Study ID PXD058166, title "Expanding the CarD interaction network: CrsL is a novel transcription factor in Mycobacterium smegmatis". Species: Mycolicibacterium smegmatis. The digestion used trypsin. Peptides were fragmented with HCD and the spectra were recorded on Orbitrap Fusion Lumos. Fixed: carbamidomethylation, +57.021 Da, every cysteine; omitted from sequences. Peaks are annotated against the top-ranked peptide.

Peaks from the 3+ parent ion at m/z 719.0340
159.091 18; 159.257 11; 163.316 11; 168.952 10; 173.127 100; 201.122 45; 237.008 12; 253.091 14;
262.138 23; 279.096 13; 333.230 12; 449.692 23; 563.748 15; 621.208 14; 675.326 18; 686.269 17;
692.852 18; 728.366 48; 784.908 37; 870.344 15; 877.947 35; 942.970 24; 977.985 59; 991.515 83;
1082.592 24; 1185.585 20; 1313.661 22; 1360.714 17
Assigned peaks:
immonium W	159.09
a2	173.13
b2	201.12
y13++	692.85
y14++	728.37
y15++	784.91
y16++	877.95
y18++	977.99
y9	991.52
y11	1185.59
y12	1313.66
Peptide matches:
  TVAEWLAAQGHPVEFTTAAR | 90%
PTMs: none; Error: -2.6 ppm; Explained intensity: 64%; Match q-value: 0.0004; Precursor neutral mass: 2154.080 Da